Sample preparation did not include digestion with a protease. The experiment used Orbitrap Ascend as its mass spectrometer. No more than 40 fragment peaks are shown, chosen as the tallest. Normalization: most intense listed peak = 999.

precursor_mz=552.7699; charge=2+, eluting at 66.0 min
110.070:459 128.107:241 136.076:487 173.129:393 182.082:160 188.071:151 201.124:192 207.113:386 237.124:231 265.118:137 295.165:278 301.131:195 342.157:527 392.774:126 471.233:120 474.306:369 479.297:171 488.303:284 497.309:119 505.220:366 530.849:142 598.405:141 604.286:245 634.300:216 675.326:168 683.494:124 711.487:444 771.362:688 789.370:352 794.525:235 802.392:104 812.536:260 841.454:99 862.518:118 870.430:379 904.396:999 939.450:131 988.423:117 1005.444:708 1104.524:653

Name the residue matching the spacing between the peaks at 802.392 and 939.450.
The observed gap, 137.058, agrees with the residue mass of histidine (H), 137.059.

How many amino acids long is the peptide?
Its length is 9 residues.

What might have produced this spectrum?
1. AYVHMVTHF, 99%

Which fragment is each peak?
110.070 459 Imm-H
128.107 241 none
136.076 487 Imm-Y
173.129 393 none
182.082 160 none
188.071 151 none
201.124 192 none
207.113 386 a2
237.124 231 none
265.118 137 none
295.165 278 none
301.131 195 none
342.157 527 none
392.774 126 none
471.233 120 b4
474.306 369 none
479.297 171 none
488.303 284 none
497.309 119 none
505.220 366 none
530.849 142 none
598.405 141 none
604.286 245 none
634.300 216 y5
675.326 168 none
683.494 124 none
711.487 444 none
771.362 688 y6
789.370 352 none
794.525 235 none
802.392 104 b7
812.536 260 none
841.454 99 none
862.518 118 none
870.430 379 y7
904.396 999 none
939.450 131 b8
988.423 117 none
1005.444 708 none
1104.524 653 precursor
Apparently also in the isolation window: VTDNAVYHW (2+), giving b2 201.124, y2 342.157, y3 505.220, y4 604.286, y5 675.326, y6 789.370, y7 904.396, y8 1005.444